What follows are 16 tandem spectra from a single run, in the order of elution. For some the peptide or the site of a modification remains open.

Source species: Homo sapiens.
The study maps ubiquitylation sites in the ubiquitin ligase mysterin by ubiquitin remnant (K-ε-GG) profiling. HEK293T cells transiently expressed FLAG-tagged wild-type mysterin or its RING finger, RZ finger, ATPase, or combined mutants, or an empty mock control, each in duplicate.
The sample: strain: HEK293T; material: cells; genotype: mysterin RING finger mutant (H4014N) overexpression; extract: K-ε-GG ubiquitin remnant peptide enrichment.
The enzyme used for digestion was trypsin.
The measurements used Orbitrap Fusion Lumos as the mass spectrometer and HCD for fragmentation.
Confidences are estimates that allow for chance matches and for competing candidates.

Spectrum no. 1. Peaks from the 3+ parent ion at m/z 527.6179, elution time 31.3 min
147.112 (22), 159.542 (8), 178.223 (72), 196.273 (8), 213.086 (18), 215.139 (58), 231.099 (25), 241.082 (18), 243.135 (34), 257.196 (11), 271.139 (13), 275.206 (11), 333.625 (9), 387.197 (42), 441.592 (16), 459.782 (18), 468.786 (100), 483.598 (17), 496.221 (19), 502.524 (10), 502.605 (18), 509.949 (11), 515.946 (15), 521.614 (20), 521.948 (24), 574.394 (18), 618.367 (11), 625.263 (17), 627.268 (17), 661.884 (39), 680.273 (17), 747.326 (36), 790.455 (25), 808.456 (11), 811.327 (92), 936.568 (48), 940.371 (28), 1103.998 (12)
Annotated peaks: 147.112 [y1] | 275.206 [y2] | 574.394 [y5] | 936.568 [y9] | 468.786 [y9^2] | 618.367 [y11^2] | 661.884 [y12^2] | 441.592 [y12^3] | 257.196 [y2-H2O] | 459.782 [y9-H2O^2] | 241.082 [b2-H2O] | 627.268 [b5-H2O] | 231.099 [a2] | 521.614 [precursor-H2O^3] | 521.948 [precursor-NH3^3] | 387.197 [int. SGK(gg)]
Rank 1: EESGK(gg)PGAHVTVKK [90%]
Modifications: a diglycine remnant of ubiquitin on K5 | Precursor error: +0.0 ppm | Intensity explained: 45% | From protein: Heterogeneous nuclear ribonucleoproteins A2/B1 (HNRNPA2B1, P22626) | Residues: 100-113 | Measured neutral mass: 1579.832 Da | Order not fixed by the main ion series: G4-K5, P6-H9, V10-V12

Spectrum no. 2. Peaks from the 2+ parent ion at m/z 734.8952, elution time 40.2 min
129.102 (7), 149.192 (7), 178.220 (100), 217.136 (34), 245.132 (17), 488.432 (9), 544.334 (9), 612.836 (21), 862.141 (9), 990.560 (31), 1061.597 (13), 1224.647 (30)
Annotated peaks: 990.560 [y8] | 1061.597 [y9] | 612.836 [y10^2] | 245.132 [b2] | 129.102 [y1-H2O] | 217.136 [a2]
Rank 1: MIYASSKDAIK(gg)K [45%]; alternatively MIYASSK(gg)DAIKK [45%]
Same sequence; the site is what is uncertain.
Measured neutral mass: 1467.776 Da

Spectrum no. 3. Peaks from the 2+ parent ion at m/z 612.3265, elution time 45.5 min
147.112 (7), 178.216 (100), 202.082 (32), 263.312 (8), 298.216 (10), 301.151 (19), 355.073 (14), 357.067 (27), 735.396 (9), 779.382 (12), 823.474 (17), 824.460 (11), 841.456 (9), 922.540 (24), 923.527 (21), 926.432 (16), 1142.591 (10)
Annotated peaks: 147.112 [y1] | 779.382 [y5] | 926.432 [y6] | 298.216 [b3]
Rank 1: AIIFC(cam)ETK(gg)K [75%]
Measured neutral mass: 1222.638 Da

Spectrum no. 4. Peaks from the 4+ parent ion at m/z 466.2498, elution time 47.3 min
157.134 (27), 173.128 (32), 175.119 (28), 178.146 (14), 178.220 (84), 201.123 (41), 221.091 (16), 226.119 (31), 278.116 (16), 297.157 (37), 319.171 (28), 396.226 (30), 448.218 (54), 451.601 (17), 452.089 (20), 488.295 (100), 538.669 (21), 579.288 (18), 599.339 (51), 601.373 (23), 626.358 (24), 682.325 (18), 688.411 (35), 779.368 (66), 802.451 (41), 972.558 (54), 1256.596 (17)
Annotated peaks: 175.119 [y1] | 319.171 [y3] | 448.218 [y4] | 682.325 [y6] | 779.368 [y7] | 157.134 [a2]
Rank 1: AIKVEQATK(gg)PSFESGR [45%]; alternatively AIK(gg)VEQATKPSFESGR [40%]
Same sequence; the site is what is uncertain.
From protein: RNA-binding motif protein, X chromosome (RBMX, P38159) | Residues: 78-93 | Measured neutral mass: 1860.970 Da

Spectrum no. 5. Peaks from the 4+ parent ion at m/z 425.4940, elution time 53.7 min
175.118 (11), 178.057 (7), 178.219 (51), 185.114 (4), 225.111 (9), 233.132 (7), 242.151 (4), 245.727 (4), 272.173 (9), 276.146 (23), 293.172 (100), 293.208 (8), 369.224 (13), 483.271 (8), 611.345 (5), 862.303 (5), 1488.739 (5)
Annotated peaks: 175.118 [y1] | 272.173 [y2] | 369.224 [y3] | 185.114 [y3^2] | 483.271 [y4]
Rank 1: VK(gg)EYKVEILNPPR [45%]; alternatively VKEYK(gg)VEILNPPR [45%]
Same sequence; the site is what is uncertain.
From protein: Ubiquitin-like domain-containing CTD phosphatase 1 (UBLCP1, Q8WVY7) | Residues: 122-134 | Measured neutral mass: 1697.947 Da

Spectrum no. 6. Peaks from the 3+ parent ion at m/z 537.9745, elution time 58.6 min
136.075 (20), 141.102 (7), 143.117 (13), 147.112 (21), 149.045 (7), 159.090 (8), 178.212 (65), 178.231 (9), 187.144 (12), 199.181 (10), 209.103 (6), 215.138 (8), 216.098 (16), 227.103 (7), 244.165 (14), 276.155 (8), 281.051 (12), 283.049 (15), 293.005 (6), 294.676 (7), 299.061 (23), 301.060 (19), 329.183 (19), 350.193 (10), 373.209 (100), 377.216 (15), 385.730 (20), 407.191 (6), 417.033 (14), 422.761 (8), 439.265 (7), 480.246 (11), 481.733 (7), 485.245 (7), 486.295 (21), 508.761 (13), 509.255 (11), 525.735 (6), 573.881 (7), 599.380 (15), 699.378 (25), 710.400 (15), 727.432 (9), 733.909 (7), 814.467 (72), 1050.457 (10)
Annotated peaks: 147.112 [y1] | 276.155 [y2] | 373.209 [y3] | 486.295 [y4] | 599.380 [y5] | 727.432 [y6] | 814.467 [y7] | 215.138 [b2] | 699.378 [b5] | 350.193 [b5^2] | 710.400 [y6-NH3] | 439.265 [b3-H2O] | 187.144 [a2] | 216.098 [int. SQ] | 227.103 [int. PE] | 329.183 [int. SQL] | 485.245 [int. K(gg)NQ]
Rank 1: ITK(gg)NQVSQLLPEK [99%]
Modifications: a diglycine remnant of ubiquitin on K3 | Precursor error: +1.5 ppm | Intensity explained: 50% | From protein: Deoxynucleoside triphosphate triphosphohydrolase SAMHD1 (SAMHD1, Q9Y3Z3) | Residues: 532-544 | Measured neutral mass: 1610.902 Da | Order not fixed by the main ion series: I1-T2, K3-Q5

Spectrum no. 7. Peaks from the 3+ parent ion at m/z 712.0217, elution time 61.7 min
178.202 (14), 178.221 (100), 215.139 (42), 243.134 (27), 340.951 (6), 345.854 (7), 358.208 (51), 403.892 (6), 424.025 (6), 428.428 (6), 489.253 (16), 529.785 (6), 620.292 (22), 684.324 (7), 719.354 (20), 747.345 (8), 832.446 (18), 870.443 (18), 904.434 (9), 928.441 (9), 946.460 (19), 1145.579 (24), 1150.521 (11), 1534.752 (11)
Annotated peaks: 358.208 [y3] | 489.253 [y4] | 620.292 [y5] | 719.354 [y6] | 832.446 [y7] | 1145.579 [y10] | 946.460 [y16^2] | 243.134 [b2] | 747.345 [b7] | 928.441 [b16-H2O^2] | 215.139 [a2]
Rank 1: LESGSIC(cam)K(gg)GQQLVMMPNK [90%]
Modifications: carbamidomethylation on C7 and a diglycine remnant of ubiquitin on K8 | Precursor error: +2.4 ppm | Intensity explained: 55% | From protein: Eukaryotic peptide chain release factor GTP-binding subunit ERF3A (GSPT1, P15170) | Residues: 321-338 | Measured neutral mass: 2133.043 Da | Order not fixed by the main ion series: L1-E2, S3-C7, G9-Q11, P16-K18

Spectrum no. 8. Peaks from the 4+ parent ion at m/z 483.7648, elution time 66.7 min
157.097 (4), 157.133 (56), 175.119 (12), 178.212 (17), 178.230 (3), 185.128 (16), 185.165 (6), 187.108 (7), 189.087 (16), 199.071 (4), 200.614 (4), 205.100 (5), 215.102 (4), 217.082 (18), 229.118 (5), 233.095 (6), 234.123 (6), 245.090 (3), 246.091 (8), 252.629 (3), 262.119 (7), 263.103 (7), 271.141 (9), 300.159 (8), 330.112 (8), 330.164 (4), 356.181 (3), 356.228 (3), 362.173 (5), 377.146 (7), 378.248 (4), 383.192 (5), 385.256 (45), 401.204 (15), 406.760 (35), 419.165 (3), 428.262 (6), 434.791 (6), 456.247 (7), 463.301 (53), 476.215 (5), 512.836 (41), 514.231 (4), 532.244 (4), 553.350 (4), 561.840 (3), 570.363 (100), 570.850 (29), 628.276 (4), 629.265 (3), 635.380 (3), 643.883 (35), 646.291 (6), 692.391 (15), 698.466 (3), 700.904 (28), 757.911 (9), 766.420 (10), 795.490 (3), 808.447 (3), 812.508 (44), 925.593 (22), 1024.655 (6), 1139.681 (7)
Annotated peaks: 175.119 [y1] | 385.256 [y3] | 812.508 [y6] | 406.760 [y6^2] | 925.593 [y7] | 463.301 [y7^2] | 1024.655 [y8] | 512.836 [y8^2] | 1139.681 [y9] | 643.883 [y10^2] | 700.904 [y11^2] | 766.420 [y12^2] | 185.128 [b2] | 300.159 [b3] | 401.204 [b4] | 532.244 [b5] | 646.291 [b6] | 553.350 [y5-NH3] | 795.490 [y6-NH3] | 561.840 [y9-NH3^2] | 692.391 [y11-NH3^2] | 757.911 [y12-NH3^2] | 383.192 [b4-H2O] | 514.231 [b5-H2O] | 628.276 [b6-H2O] | 629.265 [b6-NH3] | 157.133 [a2] | 187.108 [int. DV-CO] | 189.087 [int. DT-CO] | 199.071 [int. DT-H2O] | 205.100 [int. TM-CO] | 215.102 [int. DV] | 217.082 [int. DT] | 229.118 [int. LD] | 233.095 [int. TM] | 234.123 [int. NF-CO] | 246.091 [int. MN] | 262.119 [int. NF] | 263.103 [int. FD] | 330.164 [int. LDT] | 356.228 [int. IK(gg)] | 362.173 [int. FDV] | 377.146 [int. NFD] | 428.262 [int. K(gg)GK] | 476.215 [int. NFDV]
Rank 1: ALDTMNFDVIK(gg)GKPIR [98%]
Modifications: a diglycine remnant of ubiquitin on K11 | Precursor error: +0.1 ppm | Intensity explained: 74% | From protein: Polyadenylate-binding protein 4 (PABPC4, Q13310) | Residues: 68-83 | Measured neutral mass: 1931.030 Da | Order not fixed by the main ion series: A1-L2, K11-K13, P14-I15

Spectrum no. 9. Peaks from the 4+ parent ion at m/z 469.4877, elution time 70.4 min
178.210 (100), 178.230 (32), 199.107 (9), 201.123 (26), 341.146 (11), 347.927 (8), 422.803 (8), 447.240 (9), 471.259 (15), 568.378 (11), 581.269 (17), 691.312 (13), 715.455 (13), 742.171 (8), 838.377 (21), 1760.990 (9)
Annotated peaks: 447.240 [y3] | 691.312 [y5] | 838.377 [y6] | 471.259 [b3] | 201.123 [a2] | 341.146 [int. PEN]
Rank 1: DLK(gg)PENLLFDEYHK [90%]
Modifications: a diglycine remnant of ubiquitin on K3 | Precursor error: +0.4 ppm | Intensity explained: 31% | From protein: Maternal embryonic leucine zipper kinase (MELK, Q14680) | Residues: 132-145 | Measured neutral mass: 1873.922 Da | Order not fixed by the main ion series: D1-K3, P4-L8, D10-E11, Y12-K14

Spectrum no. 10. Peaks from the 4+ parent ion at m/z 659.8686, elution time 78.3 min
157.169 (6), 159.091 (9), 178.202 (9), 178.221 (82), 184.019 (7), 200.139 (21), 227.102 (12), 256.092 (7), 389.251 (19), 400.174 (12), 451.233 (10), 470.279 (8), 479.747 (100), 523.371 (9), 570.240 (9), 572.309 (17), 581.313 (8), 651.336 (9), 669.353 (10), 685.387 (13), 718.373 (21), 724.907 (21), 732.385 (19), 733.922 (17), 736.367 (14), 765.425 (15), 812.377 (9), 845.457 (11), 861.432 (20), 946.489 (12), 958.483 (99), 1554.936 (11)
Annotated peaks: 389.251 [y2] | 732.385 [y5] | 861.432 [y6] | 958.483 [y7] | 479.747 [y7^2] | 581.313 [y14^3] | 669.353 [b7] | 733.922 [b14^2] | 651.336 [b7-H2O] | 765.425 [b8-NH3] | 724.907 [b14-H2O^2] | 200.139 [a2] | 227.102 [int. PE] | 570.240 [int. PEEDV] | 812.377 [int. PEEDVK(gg)]
Rank 1: QVALADAILINKTDLVPEEDVK(gg)K [80%]; alternatively QVALADAILINKTDLVPEEDVKK(gg) [10%]
Same sequence; the site is what is uncertain.
Measured neutral mass: 2635.445 Da

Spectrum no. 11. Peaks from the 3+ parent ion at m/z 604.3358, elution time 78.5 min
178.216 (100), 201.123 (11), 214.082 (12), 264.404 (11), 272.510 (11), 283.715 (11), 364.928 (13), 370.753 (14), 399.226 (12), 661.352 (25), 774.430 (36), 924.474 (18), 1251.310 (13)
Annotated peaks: 661.352 [y7] | 774.430 [y8] | 924.474 [b7] | 201.123 [a2]
Rank 1: DIK(gg)PENLLLGSAGELK [60%]
Measured neutral mass: 1809.986 Da

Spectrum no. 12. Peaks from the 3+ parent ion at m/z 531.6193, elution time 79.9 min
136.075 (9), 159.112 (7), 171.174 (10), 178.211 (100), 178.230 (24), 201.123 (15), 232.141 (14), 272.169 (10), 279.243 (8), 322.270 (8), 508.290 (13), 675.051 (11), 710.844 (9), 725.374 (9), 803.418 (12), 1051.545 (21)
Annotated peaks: 232.141 [y2] | 508.290 [y4] | 1051.545 [y7] | 201.123 [b2] | 136.075 [Imm-Y]
Rank 1: LSDLLDWK(gg)YLGR [90%]
Modifications: a diglycine remnant of ubiquitin on K8 | Precursor error: +0.1 ppm | Intensity explained: 25% | From protein: Glycogen [starch] synthase, muscle (GYS1, P13807) | Residues: 592-603 | Measured neutral mass: 1591.836 Da | Order not fixed by the main ion series: L1-S2, D3-L5, D6-K8, Y9-L10, G11-R12

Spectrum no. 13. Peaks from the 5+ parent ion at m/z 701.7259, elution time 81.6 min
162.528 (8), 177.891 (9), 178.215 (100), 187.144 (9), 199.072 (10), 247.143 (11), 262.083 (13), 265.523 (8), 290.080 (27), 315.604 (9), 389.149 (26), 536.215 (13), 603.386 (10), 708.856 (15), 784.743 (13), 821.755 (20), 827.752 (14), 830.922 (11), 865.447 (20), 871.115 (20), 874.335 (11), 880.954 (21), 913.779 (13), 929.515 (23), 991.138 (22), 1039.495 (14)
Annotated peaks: 708.856 [y10^2] | 784.743 [y18^3] | 827.752 [y19^3] | 913.779 [y21^3] | 1039.495 [y24^3] | 290.080 [b2] | 389.149 [b3] | 536.215 [b4] | 262.083 [a2]
Rank 1: C(cam)EVFDDEEESKLTYTEIHQEYK(gg)ELVEK [75%]; alternatively C(cam)EVFDDEEESK(gg)LTYTEIHQEYKELVEK [10%]
Same sequence; the site is what is uncertain.
From protein: Cilia- and flagella-associated protein 36 (CFAP36, Q96G28) | Residues: 37-63 | Measured neutral mass: 3503.593 Da

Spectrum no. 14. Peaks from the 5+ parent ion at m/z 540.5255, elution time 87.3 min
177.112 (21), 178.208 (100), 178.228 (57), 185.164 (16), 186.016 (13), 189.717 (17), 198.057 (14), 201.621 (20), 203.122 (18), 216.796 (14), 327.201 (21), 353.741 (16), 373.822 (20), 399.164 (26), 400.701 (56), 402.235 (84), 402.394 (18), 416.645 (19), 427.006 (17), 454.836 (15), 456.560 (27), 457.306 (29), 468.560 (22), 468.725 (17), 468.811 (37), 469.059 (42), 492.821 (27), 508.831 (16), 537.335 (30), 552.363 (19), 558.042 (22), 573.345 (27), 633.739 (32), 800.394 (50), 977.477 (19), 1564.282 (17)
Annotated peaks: 402.235 [y4] | 201.621 [y4^2] | 800.394 [y7] | 400.701 [y7^2] | 508.831 [b9^2] | 537.335 [b10^2] | 552.363 [b15^3] | 633.739 [b17^3] | 327.201 [int. GVLG] | 399.164 [int. PWD]
Rank 1: HVLLRQGVLGIKVKIMLPWDPTGK [60%]
Measured neutral mass: 2697.591 Da

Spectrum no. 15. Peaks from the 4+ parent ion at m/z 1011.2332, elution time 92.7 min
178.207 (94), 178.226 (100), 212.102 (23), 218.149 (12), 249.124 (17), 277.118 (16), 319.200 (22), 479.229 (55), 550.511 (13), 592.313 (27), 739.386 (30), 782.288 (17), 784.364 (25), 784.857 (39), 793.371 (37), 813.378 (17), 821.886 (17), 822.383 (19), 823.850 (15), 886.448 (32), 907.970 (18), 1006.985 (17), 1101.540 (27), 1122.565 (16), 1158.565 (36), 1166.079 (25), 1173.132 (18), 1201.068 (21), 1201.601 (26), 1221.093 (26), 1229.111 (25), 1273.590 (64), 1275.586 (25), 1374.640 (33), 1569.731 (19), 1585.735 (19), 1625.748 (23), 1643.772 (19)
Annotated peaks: 218.149 [y2] | 319.200 [y3] | 479.229 [y4] | 592.313 [y5] | 739.386 [y6] | 886.448 [y7] | 1101.540 [y9] | 1158.565 [y10] | 1201.068 [b21^2] | 1275.586 [b34^3] | 784.364 [y14-NH3^2] | 1221.093 [b22-NH3^2] | 1569.731 [b29-H2O^2] | 1643.772 [b30-NH3^2] | 1006.985 [precursor-NH3^4]
Rank 1: FDDENLIRK(gg)HTGSGILSM(ox)ANAGPNTNGSQFFIC(cam)TAK [90%]
Modifications: a diglycine remnant of ubiquitin on K9, oxidation on M18 and carbamidomethylation on C33 | Precursor error: -1.8 ppm | Intensity explained: 36% | Measured neutral mass: 4040.904 Da | Order not fixed by the main ion series: F1-A21, G22-N26, S28-Q29, A35-K36

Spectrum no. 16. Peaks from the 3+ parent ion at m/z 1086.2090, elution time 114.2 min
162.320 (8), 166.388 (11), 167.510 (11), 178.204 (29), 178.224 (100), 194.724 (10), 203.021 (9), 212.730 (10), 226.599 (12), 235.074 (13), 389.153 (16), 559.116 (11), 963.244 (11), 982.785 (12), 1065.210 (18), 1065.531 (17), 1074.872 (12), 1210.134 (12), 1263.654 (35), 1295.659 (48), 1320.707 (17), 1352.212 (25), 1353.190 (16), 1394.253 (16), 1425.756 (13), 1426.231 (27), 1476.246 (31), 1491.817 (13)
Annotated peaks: 1210.134 [y20^2] | 1295.659 [y22^2] | 1352.212 [y23^2] | 1425.756 [y24^2] | 1476.246 [y25^2] | 226.599 [y3-NH3^2] | 389.153 [b4-H2O]
Rank 1: MSSTFIGNSTAIQELFKRISEQFTAM(ox)FR [35%]; alternatively M(ox)SATFIGNSTAIQELFKRISEQFTAM(ox)FR [25%]
More than one peptide fits the precursor and some of the fragments.
Measured neutral mass: 3255.605 Da